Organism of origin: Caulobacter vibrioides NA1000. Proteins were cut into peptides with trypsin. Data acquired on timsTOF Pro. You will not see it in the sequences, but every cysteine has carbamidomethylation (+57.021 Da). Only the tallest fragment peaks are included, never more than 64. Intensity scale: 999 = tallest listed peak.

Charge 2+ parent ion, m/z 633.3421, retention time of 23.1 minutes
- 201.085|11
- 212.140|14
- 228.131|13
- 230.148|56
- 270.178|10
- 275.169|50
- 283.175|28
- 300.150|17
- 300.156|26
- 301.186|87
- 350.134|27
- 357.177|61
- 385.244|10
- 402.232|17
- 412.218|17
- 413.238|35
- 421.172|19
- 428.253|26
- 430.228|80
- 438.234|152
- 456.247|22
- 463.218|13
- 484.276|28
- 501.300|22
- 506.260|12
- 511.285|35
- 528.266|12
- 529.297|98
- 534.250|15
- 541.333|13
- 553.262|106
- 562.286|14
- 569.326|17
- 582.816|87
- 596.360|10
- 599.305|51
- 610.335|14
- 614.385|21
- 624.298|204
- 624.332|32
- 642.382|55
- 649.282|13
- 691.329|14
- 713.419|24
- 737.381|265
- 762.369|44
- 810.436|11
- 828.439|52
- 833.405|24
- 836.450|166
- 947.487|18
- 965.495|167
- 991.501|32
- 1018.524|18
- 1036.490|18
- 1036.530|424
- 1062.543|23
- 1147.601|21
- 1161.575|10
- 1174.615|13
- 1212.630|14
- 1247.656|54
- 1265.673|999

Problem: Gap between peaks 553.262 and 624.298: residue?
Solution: The spacing of 71.036 matches alanine (A), whose residue mass is 71.037.

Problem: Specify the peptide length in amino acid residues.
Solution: Number of residues: 12.

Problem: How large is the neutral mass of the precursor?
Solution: The neutral mass is 1264.670 Da, from (m/z − 1.00728) × 2.

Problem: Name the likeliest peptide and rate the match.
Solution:
- TKAEVLADYAGK (confidence 99%)

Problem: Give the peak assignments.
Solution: int(AE) (201.09) | b2-H2O (212.14) | b2 (230.15) | y3 (275.17) | b3-H2O (283.18) | int(AEV) (300.16) | b3 (301.19) | int(ADY) (350.13) | a4 (402.23) | b4-H2O (412.22) | int(AEVL) (413.24) | int(ADYA) (421.17) | b4 (430.23) | y4 (438.23) | int(LADY) (463.22) | a5 (501.30) | b5-H2O (511.29) | b5 (529.30) | y5 (553.26) | y11++ (582.82) | a6 (614.39) | y6 (624.30) | parent-H2O++ (624.33) | b6 (642.38) | b7 (713.42) | y7 (737.38) | b8-H2O (810.44) | b8 (828.44) | y8 (836.45) | y9-H2O (947.49) | y9 (965.50) | b9 (991.50) | y10-H2O (1018.52) | y10 (1036.53) | b10 (1062.54) | y11-NH3 (1147.60) | parent (1265.67)

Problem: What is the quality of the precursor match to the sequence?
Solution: Error +2.6 ppm vs. calculated m/z 633.3404.

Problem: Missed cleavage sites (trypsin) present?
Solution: The count is 1, after K2.

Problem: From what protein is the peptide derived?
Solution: Tryptophan--tRNA ligase (trpS, Q9AC05), residues 268 to 279.